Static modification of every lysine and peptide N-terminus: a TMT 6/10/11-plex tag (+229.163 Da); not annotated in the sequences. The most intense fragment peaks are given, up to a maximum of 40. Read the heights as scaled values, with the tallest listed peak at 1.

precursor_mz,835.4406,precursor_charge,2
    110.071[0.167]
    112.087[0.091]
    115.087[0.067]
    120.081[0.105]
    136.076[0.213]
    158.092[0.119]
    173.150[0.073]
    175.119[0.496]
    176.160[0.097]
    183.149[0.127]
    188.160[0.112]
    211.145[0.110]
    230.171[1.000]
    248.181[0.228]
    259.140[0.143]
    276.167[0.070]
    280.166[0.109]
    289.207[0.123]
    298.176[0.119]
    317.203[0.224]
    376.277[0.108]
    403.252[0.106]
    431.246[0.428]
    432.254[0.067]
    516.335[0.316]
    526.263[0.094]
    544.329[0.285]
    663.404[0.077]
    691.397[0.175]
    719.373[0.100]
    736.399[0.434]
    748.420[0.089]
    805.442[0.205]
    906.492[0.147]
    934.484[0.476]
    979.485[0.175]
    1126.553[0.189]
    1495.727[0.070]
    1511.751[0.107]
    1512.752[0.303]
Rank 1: SNLFGGEPLSYTR, secure, 99%
Calculated mass: 1668.8674 Da; Matched intensity: 82%; Bonds covered: 10 of 12; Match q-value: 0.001; Source protein: Transferrin receptor protein 1 (TFRC, P02786); Location: 10-22; Protein's organism: Homo sapiens; Cleavage: one end was not made by the enzyme; Order not shown by the fragments: P8-L9, S10-Y11
Fragment ions:
    110.071[0.167] "unassigned"
    112.087[0.091] "Imm-R-NH3"
    115.087[0.067] "unassigned"
    120.081[0.105] "Imm-F"
    136.076[0.213] "Imm-Y"
    158.092[0.119] "y1-NH3+"
    173.150[0.073] "unassigned"
    175.119[0.496] "y1+"
    176.160[0.097] "unassigned"
    183.149[0.127] "internal PL-CO"
    188.160[0.112] "unassigned"
    211.145[0.110] "internal PL"
    230.171[1.000] "intact tag"
    248.181[0.228] "unassigned"
    259.140[0.143] "y2-NH3+"
    276.167[0.070] "y2+"
    280.166[0.109] "internal PLS-H2O"
    289.207[0.123] "a1+"
    298.176[0.119] "internal PLS"
    317.203[0.224] "b1+"
    376.277[0.108] "unassigned"
    403.252[0.106] "a2+"
    431.246[0.428] "b2+"
    432.254[0.067] "unassigned"
    516.335[0.316] "a3+"
    526.263[0.094] "y4+"
    544.329[0.285] "b3+"
    663.404[0.077] "a4+"
    691.397[0.175] "b4+"
    719.373[0.100] "y6-NH3+"
    736.399[0.434] "y6+"
    748.420[0.089] "b5+"
    805.442[0.205] "b6+"
    906.492[0.147] "a7+"
    934.484[0.476] "b7+"
    979.485[0.175] "y9+"
    1126.553[0.189] "y10+"
    1495.727[0.070] "unassigned"
    1511.751[0.107] "unassigned"
    1512.752[0.303] "unassigned"

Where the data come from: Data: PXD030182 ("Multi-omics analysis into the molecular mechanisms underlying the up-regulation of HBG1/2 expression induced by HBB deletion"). The sample analysed here came from Homo sapiens. FASP trypsin digestion, 6-plex TMT labelling, HPLC peptide fractionation, TiO2 phosphopeptide enrichment; nano-LC (EASY-nLC 1000) C18 gradient with formic acid/acetonitrile, Orbitrap Exploris 480, DDA top-15 HCD. The protease used was trypsin. Fragmentation technique: HCD.